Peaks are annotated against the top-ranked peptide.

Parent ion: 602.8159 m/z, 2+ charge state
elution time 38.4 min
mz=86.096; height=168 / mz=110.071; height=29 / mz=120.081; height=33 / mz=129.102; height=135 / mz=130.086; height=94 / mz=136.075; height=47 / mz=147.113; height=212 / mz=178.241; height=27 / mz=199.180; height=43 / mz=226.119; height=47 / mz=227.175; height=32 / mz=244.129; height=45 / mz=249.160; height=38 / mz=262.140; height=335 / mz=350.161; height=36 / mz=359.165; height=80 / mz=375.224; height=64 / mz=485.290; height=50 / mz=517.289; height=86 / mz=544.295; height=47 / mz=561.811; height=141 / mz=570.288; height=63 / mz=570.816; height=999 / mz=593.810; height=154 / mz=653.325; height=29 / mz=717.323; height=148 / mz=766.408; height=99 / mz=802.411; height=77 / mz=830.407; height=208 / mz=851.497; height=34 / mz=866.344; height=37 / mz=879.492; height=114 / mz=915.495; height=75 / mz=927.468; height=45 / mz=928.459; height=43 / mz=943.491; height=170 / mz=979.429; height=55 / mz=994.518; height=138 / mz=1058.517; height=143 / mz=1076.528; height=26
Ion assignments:
mz,ion
147.113,y1 +K
262.140,y2 +D
375.224,y3 +I
517.289,y8^2
570.288,b4
717.323,b5 +M[Oxidation]
359.165,b5^2
830.407,b6 +L
943.491,b7 +I
1058.517,b8 +D
129.102,y1-H2O
130.086,y1-NH3
244.129,y2-H2O
485.290,y8-CH4SO^2
653.325,b5-CH4SO
350.161,b5-H2O^2
766.408,b6-CH4SO
879.492,b7-CH4SO
994.518,b8-CH4SO
802.411,a6
915.495,a7
570.816,parent-CH4SO^2
593.810,parent-H2O^2
199.180,internal-LI-CO
227.175,internal-LI
86.096,L/I immonium
Best candidate: [Acetyl]-ERIEM[Oxidation]LIDK
Reliability: 70%

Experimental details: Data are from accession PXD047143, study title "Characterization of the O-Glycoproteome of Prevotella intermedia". Taxonomy: Prevotella intermedia ATCC 25611 = DSM 20706. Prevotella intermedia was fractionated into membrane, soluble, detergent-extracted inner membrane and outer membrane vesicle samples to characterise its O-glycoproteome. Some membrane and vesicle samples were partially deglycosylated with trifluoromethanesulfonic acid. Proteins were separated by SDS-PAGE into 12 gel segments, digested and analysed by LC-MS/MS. Sample conditions: strain: ATCC 25611. Digestion of the proteins employed trypsin. The peptide ions were fragmented by HCD; the mass spectrometer was Orbitrap Fusion Lumos.